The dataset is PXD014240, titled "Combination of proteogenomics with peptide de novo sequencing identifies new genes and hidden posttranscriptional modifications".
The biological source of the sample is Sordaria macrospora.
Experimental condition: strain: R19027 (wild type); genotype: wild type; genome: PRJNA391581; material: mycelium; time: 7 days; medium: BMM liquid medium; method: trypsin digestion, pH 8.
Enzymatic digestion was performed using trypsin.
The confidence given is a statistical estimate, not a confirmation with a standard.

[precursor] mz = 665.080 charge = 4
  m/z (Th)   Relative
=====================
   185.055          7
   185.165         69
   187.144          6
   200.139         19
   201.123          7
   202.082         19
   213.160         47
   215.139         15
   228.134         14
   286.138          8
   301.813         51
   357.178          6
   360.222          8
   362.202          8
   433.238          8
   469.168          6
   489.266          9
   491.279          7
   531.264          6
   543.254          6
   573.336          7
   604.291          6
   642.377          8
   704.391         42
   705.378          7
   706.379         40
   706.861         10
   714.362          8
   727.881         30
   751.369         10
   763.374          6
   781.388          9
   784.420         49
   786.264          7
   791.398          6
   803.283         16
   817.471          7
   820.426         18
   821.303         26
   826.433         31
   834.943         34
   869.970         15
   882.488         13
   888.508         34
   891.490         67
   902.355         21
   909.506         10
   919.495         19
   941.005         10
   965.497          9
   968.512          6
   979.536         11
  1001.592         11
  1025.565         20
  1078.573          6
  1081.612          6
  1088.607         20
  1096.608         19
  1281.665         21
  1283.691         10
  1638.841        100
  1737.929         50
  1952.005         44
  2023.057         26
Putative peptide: SNGSGTMADVVAGVEWAAKSHIENVK
Estimated confidence: almost certain
Elemental formula: C113H181N33O39S | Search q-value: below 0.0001 | Protein: Uncharacterized protein (SMACR_01351, A0A8S8ZR45) | Protein positions: 251-276 | Taxon: Sordaria macrospora | Measured neutral mass: 2656.291 Da
Annotated peaks:
- b2-NH3, 185.055
- b2, 202.082
- int VAG, 228.134
- int ADV, 286.138
- int IEN, 357.178
- y3, 360.222
- y4, 489.266
- y12++, 706.379
- y14++, 784.420
- b9-H2O, 803.283
- b9, 821.303
- y7, 826.433
- b10-H2O, 902.355
- y9, 1025.565
- y10, 1096.608
- y15, 1638.841
- y16, 1737.929
- y18, 1952.005
- y19, 2023.057
Likely co-fragmented peptide: LVLTLGGDHSIAIGTIAGSAK, charge 3, m/z 665.38; its peaks: b2 213.160, y4 362.202, y5 433.238, y8 704.391, y9 817.471, y10 888.508, y11 1001.592